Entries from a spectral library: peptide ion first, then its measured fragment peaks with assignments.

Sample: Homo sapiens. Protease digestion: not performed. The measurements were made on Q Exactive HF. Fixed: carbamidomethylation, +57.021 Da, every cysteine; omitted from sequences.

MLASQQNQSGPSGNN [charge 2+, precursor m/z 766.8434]
123.081 (26)
130.706 (30)
130.727 (71)
130.742 (31)
133.061 (33) "y1"
136.076 (19)
147.077 (17)
210.386 (25)
217.137 (68) "a2"
230.078 (24) "y2-NH3"
245.132 (45) "b2"
247.104 (26) "y2"
248.124 (37)
287.098 (18) "y3-NH3"
316.169 (47) "b3"
356.158 (23) "internal-PSGN"
359.157 (27)
363.203 (25)
413.179 (21)
421.173 (23)
471.184 (30) "y5-NH3"
488.210 (78) "y5"
492.245 (21)
520.242 (32)
522.923 (18)
528.205 (33) "y6-NH3"
545.232 (100) "y6"
579.243 (17)
603.279 (27)
615.237 (19) "y7-NH3"
632.264 (46) "y7"
659.316 (16) "b6"
742.311 (19) "y8-H2O"
749.348 (58)
760.326 (15) "y8"
901.416 (26) "b8"
970.427 (21)
1028.455 (20) "b10-NH3"
1334.570 (18)
1420.591 (18)
P(correct): 99%

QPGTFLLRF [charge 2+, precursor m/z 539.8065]
83.707 (14)
86.097 (6) "imm L/I"
120.081 (9) "imm F"
130.769 (4)
130.781 (4)
130.792 (12)
130.802 (4)
130.808 (2)
131.082 (8) "internal-GT-CO"
141.066 (1) "internal-GT-H2O"
159.077 (2) "internal-GT"
166.087 (2) "y1"
180.114 (4)
181.098 (4)
208.108 (13) "b2-H2O"
209.093 (8) "b2-NH3"
210.526 (2)
253.166 (2)
305.161 (2) "y2-NH3"
322.188 (6) "y2"
323.135 (1)
349.151 (8)
367.162 (9) "b4-NH3"
418.246 (2) "y3-NH3"
435.273 (13) "y3"
448.262 (2) "b8-H2O²⁺"
468.225 (4)
475.778 (2) "y8²⁺"
496.220 (5)
514.231 (2) "b5-NH3"
521.795 (3)
530.755 (1)
530.844 (1)
531.303 (5)
548.356 (31) "y4"
626.330 (2) "b6-H2O"
695.425 (27) "y5"
853.495 (28) "y7"
913.526 (34) "b8"
1060.594 (100)
P(correct): 99%

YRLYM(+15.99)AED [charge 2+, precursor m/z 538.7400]
83.657 (5)
83.670 (10)
83.671 (6)
83.675 (6)
83.678 (8)
84.045 (19) "imm E-H2O"
86.097 (15) "imm L/I"
89.061 (13)
102.056 (34) "imm E"
120.081 (5)
130.720 (6)
130.733 (15)
130.737 (12)
130.738 (6)
130.748 (5)
133.086 (17)
134.045 (22) "y1"
136.076 (28) "imm Y"
173.092 (11)
177.113 (7)
201.087 (22)
245.078 (32) "y2-H2O"
303.146 (8) "b2-NH3"
320.172 (10) "b2"
326.185 (5)
393.703 (9)
459.280 (6)
568.323 (6) "a4"
596.320 (31) "b4"
651.362 (9)
679.358 (33) "b5-CH4SO"
715.359 (12) "a5"
722.400 (22)
743.357 (100) "b5"
750.397 (42) "b6-CH4SO"
786.397 (38) "a6"
814.393 (58) "b6"
851.442 (9)
879.436 (51) "b7-CH4SO"
994.464 (14)
P(correct): 99%